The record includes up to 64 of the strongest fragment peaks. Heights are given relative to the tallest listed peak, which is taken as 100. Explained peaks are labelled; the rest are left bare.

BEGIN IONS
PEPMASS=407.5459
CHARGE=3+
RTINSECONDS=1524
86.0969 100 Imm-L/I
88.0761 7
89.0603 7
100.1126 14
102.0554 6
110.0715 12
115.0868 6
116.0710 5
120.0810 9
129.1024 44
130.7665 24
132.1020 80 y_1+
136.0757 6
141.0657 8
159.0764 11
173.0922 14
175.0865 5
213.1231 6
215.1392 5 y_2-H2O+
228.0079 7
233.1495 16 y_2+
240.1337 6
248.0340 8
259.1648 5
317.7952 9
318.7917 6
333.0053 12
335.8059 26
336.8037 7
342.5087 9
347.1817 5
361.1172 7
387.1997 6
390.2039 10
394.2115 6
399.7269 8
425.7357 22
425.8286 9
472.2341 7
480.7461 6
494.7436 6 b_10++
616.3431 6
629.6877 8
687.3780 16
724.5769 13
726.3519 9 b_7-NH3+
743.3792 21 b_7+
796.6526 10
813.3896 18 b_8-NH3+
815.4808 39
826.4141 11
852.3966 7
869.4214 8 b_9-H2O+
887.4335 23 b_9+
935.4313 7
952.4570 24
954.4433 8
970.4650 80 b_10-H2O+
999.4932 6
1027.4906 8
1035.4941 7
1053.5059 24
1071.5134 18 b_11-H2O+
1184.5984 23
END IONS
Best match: TRKDGNASGTTL (very likely, 90%)
Modifications: none
Cleavages seen: 4 of 11
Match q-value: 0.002
Stretches of unproven order: T1-A7, S8-G9

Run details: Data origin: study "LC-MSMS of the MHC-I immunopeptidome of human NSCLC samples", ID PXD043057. The sample under study is from Homo sapiens. Sample details: material: lung tumor tissue; clinical group: non-small cell lung carcinoma; extract: MHC class I immunoprecipitation (W6/32), eluted peptides. The peptides under study were measured in the absence of a protease digestion step. Measurements were performed with orbitrap as the instrument.